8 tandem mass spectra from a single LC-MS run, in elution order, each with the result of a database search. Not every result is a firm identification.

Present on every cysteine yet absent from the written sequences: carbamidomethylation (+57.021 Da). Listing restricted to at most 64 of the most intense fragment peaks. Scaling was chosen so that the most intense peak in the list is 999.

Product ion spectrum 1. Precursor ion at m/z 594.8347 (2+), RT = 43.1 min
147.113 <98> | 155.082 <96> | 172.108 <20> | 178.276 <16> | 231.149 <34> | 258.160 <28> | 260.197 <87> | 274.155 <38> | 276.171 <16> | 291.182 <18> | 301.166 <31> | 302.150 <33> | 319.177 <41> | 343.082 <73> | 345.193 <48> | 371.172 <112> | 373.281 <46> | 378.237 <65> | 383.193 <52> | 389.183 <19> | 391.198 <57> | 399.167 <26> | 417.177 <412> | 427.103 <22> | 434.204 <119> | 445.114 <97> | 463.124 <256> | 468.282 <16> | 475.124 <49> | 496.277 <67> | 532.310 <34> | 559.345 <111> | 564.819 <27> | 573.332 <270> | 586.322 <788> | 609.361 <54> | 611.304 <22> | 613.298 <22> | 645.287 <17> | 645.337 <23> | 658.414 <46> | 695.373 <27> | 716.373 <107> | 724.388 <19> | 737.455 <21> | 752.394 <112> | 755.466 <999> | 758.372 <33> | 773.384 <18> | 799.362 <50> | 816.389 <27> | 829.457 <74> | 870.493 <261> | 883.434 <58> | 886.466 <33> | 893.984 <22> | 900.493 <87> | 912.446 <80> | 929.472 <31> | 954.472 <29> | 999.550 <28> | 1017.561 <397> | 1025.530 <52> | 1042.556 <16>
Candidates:
1. (+43.01)-KFDPVGEILK (prob. 0.90)
Elemental formula: C55H89N13O16
Calculated monoisotopic mass: 1187.6550 Da
Intensity explained: 67%
Fragment ions: 147.113 [y1], 172.108 [b1], 260.197 [y2], 291.182 [a2], 301.166 [b2-H2O], 302.150 [b2-NH3], 319.177 [b2], 373.281 [y3], 378.237 [y7^2], 383.193 [int PVGE], 417.177 [b3-NH3], 434.204 [b3], 496.277 [int PVGEI], 559.345 [y5], 586.322 [parent-NH3^2], 609.361 [int PVGEIL], 613.298 [b5-NH3], 658.414 [y6], 737.455 [y7-H2O], 755.466 [y7], 799.362 [b7-NH3], 816.389 [b7], 870.493 [y8], 912.446 [b8-NH3], 929.472 [b8], 999.550 [y9-H2O], 1017.561 [y9], 1025.530 [b9-NH3], 1042.556 [b9]

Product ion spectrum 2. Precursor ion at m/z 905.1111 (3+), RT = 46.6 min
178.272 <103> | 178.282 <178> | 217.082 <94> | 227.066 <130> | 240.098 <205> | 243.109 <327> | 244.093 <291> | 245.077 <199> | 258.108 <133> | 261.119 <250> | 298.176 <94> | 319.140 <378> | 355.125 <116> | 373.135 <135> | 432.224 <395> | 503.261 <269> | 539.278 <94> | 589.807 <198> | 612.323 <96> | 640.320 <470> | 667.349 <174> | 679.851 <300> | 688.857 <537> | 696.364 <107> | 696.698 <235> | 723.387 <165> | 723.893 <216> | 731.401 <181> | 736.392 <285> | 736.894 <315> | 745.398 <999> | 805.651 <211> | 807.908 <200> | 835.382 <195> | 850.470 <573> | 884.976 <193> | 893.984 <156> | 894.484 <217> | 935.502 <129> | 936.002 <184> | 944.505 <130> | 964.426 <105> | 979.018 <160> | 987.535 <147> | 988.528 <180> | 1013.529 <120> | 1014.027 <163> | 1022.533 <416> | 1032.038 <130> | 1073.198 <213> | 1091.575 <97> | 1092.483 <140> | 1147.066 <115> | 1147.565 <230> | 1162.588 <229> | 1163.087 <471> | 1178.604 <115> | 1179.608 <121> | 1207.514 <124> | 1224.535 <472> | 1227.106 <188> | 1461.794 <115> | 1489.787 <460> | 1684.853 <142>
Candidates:
1. (+43.01)-FQLAHPRSPTPTLPLSTSSFDEQN (prob. 0.90)
Elemental formula: C119H181N33O40
Calculated monoisotopic mass: 2712.3144 Da
Intensity explained: 73%
Fragment ions: 217.082 [int DE-CO], 227.066 [int DE-H2O], 240.098 [int EQ-H2O], 243.109 [y2-H2O], 244.093 [y2-NH3], 245.077 [int DE], 258.108 [int EQ], 261.119 [y2], 298.176 [int PLS], 319.140 [b2], 373.135 [y3-NH3], 432.224 [b3], 503.261 [b4], 539.278 [b9^2], 589.807 [b10^2], 612.323 [a5], 640.320 [b5], 679.851 [b12-H2O^2], 688.857 [b12^2], 736.392 [b13-H2O^2], 736.894 [b13-H2O^2 iso1], 745.398 [b13^2], 850.470 [b15^2], 884.976 [b16-H2O^2], 893.984 [b16^2], 894.484 [b16^2 iso1], 935.502 [b17-H2O^2], 936.002 [b17-NH3^2], 944.505 [b17^2], 979.018 [b18-H2O^2], 1022.533 [b19-H2O^2], 1162.588 [b21^2], 1163.087 [b21^2 iso1], 1178.604 [b10], 1179.608 [b10 iso1], 1207.514 [y11-NH3], 1224.535 [y11], 1227.106 [b22^2], 1461.794 [a13], 1489.787 [b13]

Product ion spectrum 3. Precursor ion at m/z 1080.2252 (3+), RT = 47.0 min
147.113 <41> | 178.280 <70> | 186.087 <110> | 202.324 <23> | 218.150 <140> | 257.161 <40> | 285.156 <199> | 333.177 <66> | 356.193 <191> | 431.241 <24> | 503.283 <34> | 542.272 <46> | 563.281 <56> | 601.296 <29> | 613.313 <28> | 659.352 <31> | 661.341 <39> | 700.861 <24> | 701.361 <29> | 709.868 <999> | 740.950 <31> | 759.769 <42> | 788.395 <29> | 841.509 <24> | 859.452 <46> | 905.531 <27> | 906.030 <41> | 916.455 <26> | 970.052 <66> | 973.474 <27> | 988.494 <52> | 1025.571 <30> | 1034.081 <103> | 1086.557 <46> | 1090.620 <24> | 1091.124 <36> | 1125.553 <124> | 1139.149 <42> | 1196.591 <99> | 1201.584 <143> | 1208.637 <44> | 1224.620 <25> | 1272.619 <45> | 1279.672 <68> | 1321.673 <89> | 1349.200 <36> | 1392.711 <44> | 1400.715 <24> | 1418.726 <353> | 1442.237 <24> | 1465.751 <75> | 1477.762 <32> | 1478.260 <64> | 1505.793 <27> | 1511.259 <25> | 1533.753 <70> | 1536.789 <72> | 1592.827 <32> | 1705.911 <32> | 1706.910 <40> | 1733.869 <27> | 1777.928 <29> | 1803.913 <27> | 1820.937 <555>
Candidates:
1. (+43.01)-AAVAWANQNRAPVLSIDPPVHEVEQGIDAK (prob. 0.75)
2. anything else (prob. 0.25)
Fragment ions: 147.113 [y1], 186.087 [b2], 218.150 [y2], 257.161 [a3], 285.156 [b3], 333.177 [y3], 356.193 [b4], 431.241 [int PPVH], 503.283 [y5], 542.272 [b5], 563.281 [b10^2], 613.313 [b6], 659.352 [int PPVHEV], 661.341 [y12^2], 700.861 [y13-H2O^2], 701.361 [y13-H2O^2 iso1], 709.868 [y13^2], 859.452 [y8], 988.494 [y9], 1125.553 [b10], 1196.591 [b11], 1224.620 [y11], 1321.673 [y12], 1349.200 [y25^2], 1392.711 [b13], 1400.715 [y13-H2O], 1418.726 [y13], 1442.237 [y26^2], 1477.762 [y27^2], 1478.260 [y27^2 iso1], 1505.793 [b14], 1511.259 [b28^2], 1533.753 [y14], 1592.827 [b15], 1705.911 [b16], 1706.910 [b16 iso1], 1733.869 [y16], 1803.913 [b17-NH3], 1820.937 [b17]

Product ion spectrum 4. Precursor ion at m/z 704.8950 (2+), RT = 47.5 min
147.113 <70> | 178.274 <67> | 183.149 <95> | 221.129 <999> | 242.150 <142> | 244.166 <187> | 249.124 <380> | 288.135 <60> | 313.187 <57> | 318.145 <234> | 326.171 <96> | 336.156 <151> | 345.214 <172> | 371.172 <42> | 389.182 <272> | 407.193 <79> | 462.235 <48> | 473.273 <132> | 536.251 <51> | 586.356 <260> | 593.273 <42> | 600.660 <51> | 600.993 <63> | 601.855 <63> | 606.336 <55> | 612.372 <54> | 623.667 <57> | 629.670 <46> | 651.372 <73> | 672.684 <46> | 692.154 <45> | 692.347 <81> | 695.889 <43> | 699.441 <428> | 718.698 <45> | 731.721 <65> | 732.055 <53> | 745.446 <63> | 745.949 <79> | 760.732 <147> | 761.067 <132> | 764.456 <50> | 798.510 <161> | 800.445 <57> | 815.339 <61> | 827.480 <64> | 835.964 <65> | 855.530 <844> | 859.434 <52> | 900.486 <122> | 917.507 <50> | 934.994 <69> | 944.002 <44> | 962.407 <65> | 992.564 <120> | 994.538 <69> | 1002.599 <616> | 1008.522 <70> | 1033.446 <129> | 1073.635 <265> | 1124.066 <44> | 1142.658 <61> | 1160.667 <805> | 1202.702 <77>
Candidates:
1. TFSAFGVILQTPK (prob. 0.99)
Elemental formula: C67H105N15O18
Calculated monoisotopic mass: 1407.7762 Da
Intensity explained: 70%
Fragment ions: 147.113 [y1], 221.129 [a2], 242.150 [int LQ], 244.166 [y2], 249.124 [b2], 318.145 [b3-H2O], 336.156 [b3], 345.214 [y3], 389.182 [b4-H2O], 407.193 [b4], 473.273 [y4], 536.251 [b5-H2O], 586.356 [y5], 593.273 [b6-H2O], 692.347 [b7-H2O], 695.889 [parent-H2O^2], 699.441 [y6], 798.510 [y7], 855.530 [y8], 1002.599 [y9], 1073.635 [y10], 1142.658 [y11-H2O], 1160.667 [y11]

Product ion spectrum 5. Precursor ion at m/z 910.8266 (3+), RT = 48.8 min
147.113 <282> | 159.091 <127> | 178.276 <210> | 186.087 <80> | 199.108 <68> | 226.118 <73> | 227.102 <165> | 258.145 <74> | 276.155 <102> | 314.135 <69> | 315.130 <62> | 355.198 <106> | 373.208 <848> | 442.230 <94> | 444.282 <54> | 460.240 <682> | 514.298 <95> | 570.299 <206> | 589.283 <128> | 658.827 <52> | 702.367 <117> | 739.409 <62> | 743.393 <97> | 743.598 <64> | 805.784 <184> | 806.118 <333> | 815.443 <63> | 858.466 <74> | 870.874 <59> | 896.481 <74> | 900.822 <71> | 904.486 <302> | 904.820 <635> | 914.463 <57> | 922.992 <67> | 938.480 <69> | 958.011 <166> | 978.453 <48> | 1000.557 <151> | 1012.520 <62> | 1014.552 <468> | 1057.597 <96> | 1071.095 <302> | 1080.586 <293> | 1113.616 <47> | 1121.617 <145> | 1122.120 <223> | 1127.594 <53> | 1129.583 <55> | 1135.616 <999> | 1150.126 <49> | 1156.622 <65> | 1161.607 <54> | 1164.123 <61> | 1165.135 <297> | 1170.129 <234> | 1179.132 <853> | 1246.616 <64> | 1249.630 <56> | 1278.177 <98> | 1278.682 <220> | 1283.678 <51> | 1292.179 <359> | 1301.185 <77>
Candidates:
1. NAEVRPPFTYASLIRQAILESPEK via the M+1 peak (prob. 0.99)
Elemental formula: C123H197N33O37
Calculated monoisotopic mass: 2728.4548 Da
Intensity explained: 74%
Fragment ions: 147.113 [y1], 186.087 [b2], 199.108 [int PE-CO], 227.102 [int PE], 258.145 [y2-H2O], 276.155 [y2], 314.135 [int ESP], 315.130 [b3], 355.198 [y3-H2O], 373.208 [y3], 442.230 [y4-H2O], 460.240 [y4], 570.299 [b5], 589.283 [y5], 702.367 [y6], 805.784 [y21^3], 806.118 [y21^3 iso1], 815.443 [y7], 858.466 [b15^2], 904.486 [parent-H2O^3], 904.820 [parent-NH3^3], 958.011 [b17^2], 1012.520 [b9], 1014.552 [y9], 1071.095 [b19^2], 1080.586 [y19^2], 1135.616 [b20^2], 1150.126 [y20-NH3^2], 1170.129 [b21-H2O^2], 1179.132 [b21^2], 1246.616 [b11], 1283.678 [b23-NH3^2], 1292.179 [b23^2]

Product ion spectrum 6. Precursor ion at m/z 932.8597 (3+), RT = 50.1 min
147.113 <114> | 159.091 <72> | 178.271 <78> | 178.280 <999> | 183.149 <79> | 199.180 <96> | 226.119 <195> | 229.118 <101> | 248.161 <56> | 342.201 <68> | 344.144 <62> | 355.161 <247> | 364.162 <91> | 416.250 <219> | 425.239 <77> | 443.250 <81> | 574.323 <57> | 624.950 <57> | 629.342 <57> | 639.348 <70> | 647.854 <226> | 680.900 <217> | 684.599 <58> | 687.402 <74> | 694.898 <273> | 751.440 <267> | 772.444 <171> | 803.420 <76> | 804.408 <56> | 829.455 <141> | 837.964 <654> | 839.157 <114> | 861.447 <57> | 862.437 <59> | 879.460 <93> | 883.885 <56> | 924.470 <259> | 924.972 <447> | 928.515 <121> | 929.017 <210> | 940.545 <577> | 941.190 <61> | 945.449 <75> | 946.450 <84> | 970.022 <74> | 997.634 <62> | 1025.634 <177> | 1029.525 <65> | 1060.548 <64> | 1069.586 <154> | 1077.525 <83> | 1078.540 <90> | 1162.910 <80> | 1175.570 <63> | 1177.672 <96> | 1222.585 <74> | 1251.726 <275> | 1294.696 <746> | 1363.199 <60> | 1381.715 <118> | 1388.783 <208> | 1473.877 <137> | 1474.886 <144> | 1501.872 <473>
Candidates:
1. IDLTLLSRIPEHLPQEPGVLSAPATK via the M+1 peak (prob. 0.99)
Elemental formula: C126H211N33O38
Calculated monoisotopic mass: 2794.5593 Da
Intensity explained: 51%
Fragment ions: 147.113 [y1], 226.119 [int PQ], 229.118 [b2], 248.161 [y2], 342.201 [b3], 355.161 [int PQE], 364.162 [int PEH], 416.250 [y4], 425.239 [b4-H2O], 443.250 [b4], 574.323 [y6], 647.854 [y13^2], 687.402 [y7], 694.898 [b12^2], 751.440 [b13^2], 928.515 [b16^2], 929.017 [b16^2 iso1], 940.545 [y10], 997.634 [a9], 1025.634 [b9], 1069.586 [y11], 1251.726 [b11], 1294.696 [y13], 1388.783 [b12], 1473.877 [a13], 1474.886 [a13 iso1], 1501.872 [b13]

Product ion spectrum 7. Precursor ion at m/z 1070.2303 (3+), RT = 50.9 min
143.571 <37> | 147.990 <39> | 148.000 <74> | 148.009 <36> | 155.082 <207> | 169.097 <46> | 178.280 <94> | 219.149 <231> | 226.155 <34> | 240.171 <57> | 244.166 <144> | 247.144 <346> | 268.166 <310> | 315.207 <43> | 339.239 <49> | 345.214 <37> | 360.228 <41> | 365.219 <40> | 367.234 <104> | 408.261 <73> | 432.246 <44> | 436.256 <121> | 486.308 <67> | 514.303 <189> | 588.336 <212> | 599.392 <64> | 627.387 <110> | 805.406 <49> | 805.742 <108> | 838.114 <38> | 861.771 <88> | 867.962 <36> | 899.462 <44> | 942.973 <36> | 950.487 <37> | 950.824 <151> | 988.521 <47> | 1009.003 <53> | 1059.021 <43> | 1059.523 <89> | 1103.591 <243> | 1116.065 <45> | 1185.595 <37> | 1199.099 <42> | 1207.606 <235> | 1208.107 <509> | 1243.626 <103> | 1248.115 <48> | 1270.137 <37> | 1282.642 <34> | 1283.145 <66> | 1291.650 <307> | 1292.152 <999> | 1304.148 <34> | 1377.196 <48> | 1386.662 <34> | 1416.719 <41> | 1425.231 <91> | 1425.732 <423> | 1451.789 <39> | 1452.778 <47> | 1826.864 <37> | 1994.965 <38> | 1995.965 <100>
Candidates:
1. VFIPGLPAPSLTMSNTMPRPSTPLDGVSTPK (prob. 0.90)
Elemental formula: C143H234N36O43S2
Calculated monoisotopic mass: 3207.6672 Da
Intensity explained: 49%
Fragment ions: 219.149 [a2], 226.155 [y2-H2O], 244.166 [y2], 247.144 [b2], 268.166 [int IPG], 345.214 [y3], 360.228 [b3], 365.219 [int PGLP], 432.246 [y4], 436.256 [int PGLPA], 486.308 [a5], 514.303 [b5], 588.336 [y6], 599.392 [a6], 627.387 [b6], 899.462 [y17^2], 942.973 [y18^2], 950.487 [y28^3], 1059.021 [y20^2], 1059.523 [y20^2 iso1], 1199.099 [y23-NH3^2], 1207.606 [y23^2], 1208.107 [y23^2 iso1], 1282.642 [y25-H2O^2], 1283.145 [y25-NH3^2], 1291.650 [y25^2], 1416.719 [y28-NH3^2], 1425.231 [y28^2], 1451.789 [y14]

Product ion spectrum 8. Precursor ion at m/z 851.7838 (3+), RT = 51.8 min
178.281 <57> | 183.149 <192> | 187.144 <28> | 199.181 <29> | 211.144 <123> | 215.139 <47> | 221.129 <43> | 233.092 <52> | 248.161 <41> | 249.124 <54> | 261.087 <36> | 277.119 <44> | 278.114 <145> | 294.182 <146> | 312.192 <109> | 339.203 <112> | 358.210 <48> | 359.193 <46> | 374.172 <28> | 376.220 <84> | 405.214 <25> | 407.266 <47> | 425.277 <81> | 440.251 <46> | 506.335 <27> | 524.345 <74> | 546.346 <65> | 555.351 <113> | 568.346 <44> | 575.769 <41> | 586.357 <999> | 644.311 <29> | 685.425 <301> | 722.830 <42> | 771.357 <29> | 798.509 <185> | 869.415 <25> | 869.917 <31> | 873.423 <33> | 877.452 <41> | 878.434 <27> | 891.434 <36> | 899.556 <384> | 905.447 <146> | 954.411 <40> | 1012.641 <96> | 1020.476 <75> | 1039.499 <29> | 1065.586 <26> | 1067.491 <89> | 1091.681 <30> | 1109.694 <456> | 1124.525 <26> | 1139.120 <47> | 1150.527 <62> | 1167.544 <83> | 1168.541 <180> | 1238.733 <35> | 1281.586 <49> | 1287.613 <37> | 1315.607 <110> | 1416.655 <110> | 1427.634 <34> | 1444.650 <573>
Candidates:
1. YNFNN(+0.98)RGSLTFEPLTLVPIQTK (prob. 0.55)
2. YNFN(+0.98)NRGSLTFEPLTLVPIQTK (prob. 0.40)
Fragment ions for the leading candidate: 183.149 [int PL-CO], 187.144 [int LT-CO], 211.144 [int PL], 215.139 [int LT], 221.129 [int TF-CO], 248.161 [y2], 249.124 [int TF], 261.087 [b2-NH3], 277.119 [int FE], 278.114 [b2], 294.182 [int PLT-H2O], 312.192 [int PLT], 339.203 [int PIQ], 358.210 [y3-H2O], 359.193 [y3-NH3], 374.172 [int FEP], 376.220 [y3], 425.277 [int PLTL], 440.251 [int PIQT], 524.345 [int PLTLV], 546.346 [y10-H2O^2], 555.351 [y10^2], 568.346 [y5-H2O], 575.769 [b10-H2O^2], 586.357 [y5], 685.425 [y6], 722.830 [b12^2], 771.357 [b13^2], 798.509 [y7], 869.415 [b15-H2O^2], 869.917 [b15-NH3^2], 899.556 [y8], 954.411 [b8], 1012.641 [y9], 1039.499 [a9], 1067.491 [b9], 1091.681 [y10-H2O], 1109.694 [y10], 1150.527 [b10-H2O], 1168.541 [b10], 1238.733 [y11], 1287.613 [a11], 1315.607 [b11], 1416.655 [a12], 1427.634 [b12-NH3], 1444.650 [b12]

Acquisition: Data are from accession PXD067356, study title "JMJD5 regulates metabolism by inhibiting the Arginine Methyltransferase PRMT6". Species listed for the study: Homo sapiens and Mus musculus. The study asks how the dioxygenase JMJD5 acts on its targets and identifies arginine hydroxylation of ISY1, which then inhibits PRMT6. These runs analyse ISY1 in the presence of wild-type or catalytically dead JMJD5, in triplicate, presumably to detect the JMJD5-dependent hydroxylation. Recorded for this sample: genotype: JMJD5 catalytically dead mutant. Digestion protease: trypsin. The peptide ions were fragmented by HCD; the mass spectrometer was Orbitrap Fusion Lumos.